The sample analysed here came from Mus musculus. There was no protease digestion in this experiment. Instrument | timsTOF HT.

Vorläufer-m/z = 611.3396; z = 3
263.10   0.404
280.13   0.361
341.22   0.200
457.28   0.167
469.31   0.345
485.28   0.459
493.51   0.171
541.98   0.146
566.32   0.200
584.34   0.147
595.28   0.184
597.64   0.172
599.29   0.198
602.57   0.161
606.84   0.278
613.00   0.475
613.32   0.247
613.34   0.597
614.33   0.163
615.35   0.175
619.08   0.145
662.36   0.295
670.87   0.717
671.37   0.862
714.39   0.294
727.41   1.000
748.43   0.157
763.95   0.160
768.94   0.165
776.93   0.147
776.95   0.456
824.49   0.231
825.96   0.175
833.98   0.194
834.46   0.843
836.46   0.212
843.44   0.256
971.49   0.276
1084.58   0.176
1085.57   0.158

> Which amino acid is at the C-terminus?
Phenylalanine, F.

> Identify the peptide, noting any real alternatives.
RQSLQTEQIKQLVNF, high

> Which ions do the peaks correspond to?
263.10 y2-NH3 | 280.13 y2 | 341.22 internal-QLV | 469.31 internal-KQLV | 485.28 b4 | 606.84 b10++ | 613.34 b5 | 662.36 b11-NH3++ | 670.87 b11++ | 671.37 b11++ 13C | 714.39 b6 | 727.41 b12++ | 748.43 y6 | 776.95 b13++ | 833.98 b14++ | 843.44 b7 | 971.49 b8 | 1084.58 b9

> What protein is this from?
Ankyrin repeat domain-containing protein 34B (Ankrd34b, Q3UUF8), residues 494 to 508.